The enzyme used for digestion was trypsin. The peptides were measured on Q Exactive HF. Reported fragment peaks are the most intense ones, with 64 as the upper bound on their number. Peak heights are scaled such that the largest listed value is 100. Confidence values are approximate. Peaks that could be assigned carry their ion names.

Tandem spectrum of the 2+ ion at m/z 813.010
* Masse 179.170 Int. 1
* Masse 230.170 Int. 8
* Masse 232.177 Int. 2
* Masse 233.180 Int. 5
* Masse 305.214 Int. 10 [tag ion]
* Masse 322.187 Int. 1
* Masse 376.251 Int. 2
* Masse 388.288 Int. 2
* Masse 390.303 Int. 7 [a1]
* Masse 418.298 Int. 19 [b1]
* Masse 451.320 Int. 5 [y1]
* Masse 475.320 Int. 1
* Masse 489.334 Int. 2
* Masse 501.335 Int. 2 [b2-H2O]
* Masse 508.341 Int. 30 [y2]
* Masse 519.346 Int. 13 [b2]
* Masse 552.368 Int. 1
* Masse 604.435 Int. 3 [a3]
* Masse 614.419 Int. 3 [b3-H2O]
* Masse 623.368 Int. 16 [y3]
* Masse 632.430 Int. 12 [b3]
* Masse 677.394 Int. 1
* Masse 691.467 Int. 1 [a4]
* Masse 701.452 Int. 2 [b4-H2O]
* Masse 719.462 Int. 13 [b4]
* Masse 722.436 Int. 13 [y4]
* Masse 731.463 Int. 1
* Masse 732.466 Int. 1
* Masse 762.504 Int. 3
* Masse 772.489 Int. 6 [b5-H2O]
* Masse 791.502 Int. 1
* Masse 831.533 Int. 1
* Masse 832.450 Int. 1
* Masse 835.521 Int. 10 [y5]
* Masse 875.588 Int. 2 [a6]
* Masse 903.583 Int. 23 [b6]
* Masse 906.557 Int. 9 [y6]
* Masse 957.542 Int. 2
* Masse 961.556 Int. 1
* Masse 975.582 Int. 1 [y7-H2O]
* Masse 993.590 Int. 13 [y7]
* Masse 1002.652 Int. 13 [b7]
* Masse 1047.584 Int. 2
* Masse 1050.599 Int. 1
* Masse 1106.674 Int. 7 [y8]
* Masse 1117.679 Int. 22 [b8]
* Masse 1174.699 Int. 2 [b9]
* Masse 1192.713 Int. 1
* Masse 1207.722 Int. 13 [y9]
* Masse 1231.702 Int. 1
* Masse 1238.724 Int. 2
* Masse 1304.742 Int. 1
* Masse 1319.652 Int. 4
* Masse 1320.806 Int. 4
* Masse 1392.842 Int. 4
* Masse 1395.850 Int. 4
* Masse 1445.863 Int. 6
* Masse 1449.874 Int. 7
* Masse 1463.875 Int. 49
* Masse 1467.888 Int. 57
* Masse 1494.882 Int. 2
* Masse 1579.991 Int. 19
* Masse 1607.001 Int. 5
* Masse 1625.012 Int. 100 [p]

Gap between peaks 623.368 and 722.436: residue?
They sit 99.068 apart, and that matches valine (V) (residue mass 99.068).

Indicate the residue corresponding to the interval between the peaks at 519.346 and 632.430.
The gap amounts to 113.084; the matching residue is leucine or isoleucine (L/I) at residue mass 113.084.

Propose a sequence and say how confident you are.
[TMTpro]-LTLSALVDGK[TMTpro]
ID confidence: 0.99
Not ruled out: none close

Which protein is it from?
Non-selective voltage-gated ion channel VDAC2 (Vdac2, P81155), residues 269 to 278; the same sequence is also encoded elsewhere (other genes: 2).